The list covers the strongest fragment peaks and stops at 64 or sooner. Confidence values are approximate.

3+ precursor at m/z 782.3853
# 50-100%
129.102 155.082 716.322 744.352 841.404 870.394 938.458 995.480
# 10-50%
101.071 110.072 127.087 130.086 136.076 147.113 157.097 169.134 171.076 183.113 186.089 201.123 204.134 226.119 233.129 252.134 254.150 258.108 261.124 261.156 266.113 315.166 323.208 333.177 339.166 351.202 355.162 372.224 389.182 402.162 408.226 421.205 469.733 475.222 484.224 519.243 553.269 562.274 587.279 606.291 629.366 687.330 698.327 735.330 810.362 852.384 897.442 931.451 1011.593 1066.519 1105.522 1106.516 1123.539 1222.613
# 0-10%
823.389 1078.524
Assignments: 147.113 (y1), 204.134 (y2), 333.177 (y3), 519.243 (y5), 687.330 (y7), 744.352 (y8), 841.404 (y9), 421.205 (y9 2+), 938.458 (y10), 469.733 (y10 2+), 995.480 (y11), 402.162 (b5), 587.279 (b7), 716.322 (b8), 870.394 (b10), 484.224 (b11 2+), 1066.519 (b12), 1123.539 (b13), 562.274 (b13 2+), 1222.613 (b14), 129.102 (y1-H2O), 130.086 (y1-NH3), 315.166 (y3-H2O), 823.389 (y9-H2O), 852.384 (b10-H2O), 475.222 (b11-H2O 2+), 1105.522 (b13-H2O), 1106.516 (b13-NH3), 553.269 (b13-H2O 2+), 127.087 (PG-CO internal), 155.082 (PG internal), 157.097 (VG internal), 186.089 (QG internal), 226.119 (GPA internal), 252.134 (PGP internal), 254.150 (GPV internal), 258.108 (AGE internal), 351.202 (PGPV internal), 355.162 (PAGE internal), 408.226 (PGPVG internal), 101.071 (Q immonium)
Call: GDTGAKGEPGPVGVQGPPGPAGEEGK
Confidence in the match: 0.99
PTMs: none | Chemical formula: C99H157N29O37 | Theoretical neutral mass: 2344.1295 Da | Share of listed intensity explained: 77% | Bonds covered: 17 of 25 | Order not fixed by the main ion series: G1-A5, K6-G7, P9-G10, P20-A21, G22-E23

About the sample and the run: Origin (species): Homo sapiens. Recorded for this sample: strain: normal human dermal fibroblasts (primary); material: cell culture supernatant (secreted proteins); treatment: untreated control; method: label-free DDA, Q Exactive. Protein digestion was performed with trypsin. Fragmentation by HCD.